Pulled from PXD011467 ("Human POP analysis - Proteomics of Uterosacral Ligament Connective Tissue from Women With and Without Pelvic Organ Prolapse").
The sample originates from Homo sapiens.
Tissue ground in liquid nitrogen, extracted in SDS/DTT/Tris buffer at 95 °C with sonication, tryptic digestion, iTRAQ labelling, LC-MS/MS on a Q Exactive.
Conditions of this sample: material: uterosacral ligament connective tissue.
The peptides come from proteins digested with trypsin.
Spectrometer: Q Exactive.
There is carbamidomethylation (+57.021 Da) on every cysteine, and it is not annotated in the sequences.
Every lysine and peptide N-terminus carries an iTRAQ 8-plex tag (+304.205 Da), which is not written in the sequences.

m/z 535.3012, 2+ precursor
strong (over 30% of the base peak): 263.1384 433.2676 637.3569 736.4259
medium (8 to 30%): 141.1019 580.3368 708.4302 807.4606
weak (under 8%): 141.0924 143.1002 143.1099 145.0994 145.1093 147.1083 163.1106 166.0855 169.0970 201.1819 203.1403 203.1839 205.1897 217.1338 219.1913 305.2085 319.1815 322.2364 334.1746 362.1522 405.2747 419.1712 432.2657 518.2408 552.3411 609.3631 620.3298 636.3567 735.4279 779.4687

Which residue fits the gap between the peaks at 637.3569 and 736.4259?
The gap equals 99.0690 and corresponds to valine (V), which has a residue mass of 99.0684.

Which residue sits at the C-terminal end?
Phenylalanine, symbol F.

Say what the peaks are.
y1 = 166.09, y2 = 263.14, y3 = 334.17, b1 = 433.27, b2 = 580.34, b3 = 637.36, b4 = 736.43, b5 = 807.46, b3-NH3 = 620.33, a1 = 405.27, a2 = 552.34, a3 = 609.36, a4 = 708.43, a5 = 779.47, AP-CO internal = 141.10, AP internal = 169.10, tag ion = 305.21

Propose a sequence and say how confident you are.
  QFGVAPF	firm